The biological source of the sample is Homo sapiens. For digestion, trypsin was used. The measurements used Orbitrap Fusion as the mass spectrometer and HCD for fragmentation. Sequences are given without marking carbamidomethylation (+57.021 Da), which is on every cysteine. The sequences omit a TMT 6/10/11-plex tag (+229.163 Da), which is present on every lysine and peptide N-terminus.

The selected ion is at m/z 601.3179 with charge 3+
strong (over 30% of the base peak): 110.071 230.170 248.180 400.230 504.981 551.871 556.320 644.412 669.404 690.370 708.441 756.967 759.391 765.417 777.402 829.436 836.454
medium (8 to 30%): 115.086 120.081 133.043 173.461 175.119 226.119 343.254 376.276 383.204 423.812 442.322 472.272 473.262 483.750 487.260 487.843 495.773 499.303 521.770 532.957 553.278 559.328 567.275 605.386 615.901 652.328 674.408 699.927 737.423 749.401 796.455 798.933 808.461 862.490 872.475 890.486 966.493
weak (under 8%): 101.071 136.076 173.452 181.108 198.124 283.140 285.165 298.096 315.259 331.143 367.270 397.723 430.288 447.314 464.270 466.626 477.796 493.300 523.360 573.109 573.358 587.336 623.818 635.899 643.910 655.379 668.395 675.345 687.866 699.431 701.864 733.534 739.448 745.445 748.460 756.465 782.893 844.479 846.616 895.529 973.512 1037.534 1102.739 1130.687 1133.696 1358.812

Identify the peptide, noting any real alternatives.
LVYCAHCLGVPGAR
Confidence: 99%
Lower-ranked matches: none close

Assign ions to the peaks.
y1 at 175.119 | y4 at 400.230 | y5 at 499.303 | y6 at 556.320 | y7 at 669.404 | y8 at 829.436 | y9 at 966.493 | y9^2 at 483.750 | y10 at 1037.534 | b1 at 343.254 | b2 at 442.322 | b3 at 605.386 | b4 at 765.417 | b5 at 836.454 | b6 at 973.512 | b6^2 at 487.260 | b7^2 at 567.275 | b8^2 at 623.818 | b9^2 at 652.328 | b10^2 at 701.864 | y3-H2O at 285.165 | y4-NH3 at 383.204 | a1 at 315.259 | a4 at 737.423 | a5 at 808.461 | int PGA at 226.119 | int CLG at 331.143 | imm. H at 110.071 | imm. C(cam) at 133.043 | imm. Y at 136.076 | intact tag at 230.170

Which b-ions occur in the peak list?
b1, b2, b3, b4, b5, b6, b7, b8, b9 and b10.

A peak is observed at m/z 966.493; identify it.
Identity of m/z 966.493: y9 - the last 9 residues (HCLGVPGAR), charge 1+.

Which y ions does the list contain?
y1, y4, y5, y6, y7, y8, y9 and y10.